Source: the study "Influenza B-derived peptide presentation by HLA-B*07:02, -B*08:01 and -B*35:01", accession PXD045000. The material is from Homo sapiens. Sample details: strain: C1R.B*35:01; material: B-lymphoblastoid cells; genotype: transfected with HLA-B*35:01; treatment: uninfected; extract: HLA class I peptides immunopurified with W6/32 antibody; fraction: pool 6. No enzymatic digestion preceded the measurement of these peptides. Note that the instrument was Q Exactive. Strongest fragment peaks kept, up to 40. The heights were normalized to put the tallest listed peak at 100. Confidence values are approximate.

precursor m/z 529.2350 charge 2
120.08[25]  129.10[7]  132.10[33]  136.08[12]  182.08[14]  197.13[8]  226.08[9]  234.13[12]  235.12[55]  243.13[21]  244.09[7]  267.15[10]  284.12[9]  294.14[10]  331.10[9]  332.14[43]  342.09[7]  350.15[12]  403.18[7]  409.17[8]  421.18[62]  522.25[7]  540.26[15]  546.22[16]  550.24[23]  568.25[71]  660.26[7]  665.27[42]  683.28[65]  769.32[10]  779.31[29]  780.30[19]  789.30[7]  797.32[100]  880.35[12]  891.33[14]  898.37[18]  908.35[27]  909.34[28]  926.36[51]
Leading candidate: HPDAFDNEL
P(correct): 99%
Runners-up: none
Elemental formula: C46H64N12O17
Theoretical neutral mass: 1056.4512 Da
Precursor mass error: +4.0 ppm
Backbone bonds with an ion: 7 of 8
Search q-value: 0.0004
Protein match: Uridine-cytidine kinase 2 (UCK2, Q9BZX2)
Protein positions: 85-93
Matched peaks:
y1: 132.10
b2: 235.12
b3: 350.15
b4: 421.18
b5: 568.25
b6: 683.28
b7: 797.32
b8: 926.36
y2-H2O: 243.13
b3-H2O: 332.14
b4-H2O: 403.18
b5-H2O: 550.24
b6-H2O: 665.27
b7-H2O: 779.31
b7-NH3: 780.30
b8-H2O: 908.35
b8-NH3: 909.34
a5: 540.26
a7: 769.32
a8: 898.37
int. NE-H2O: 226.08
int. NE: 244.09
int. PDA: 284.12
int. PDAFD: 546.22
int. PDAFDN: 660.26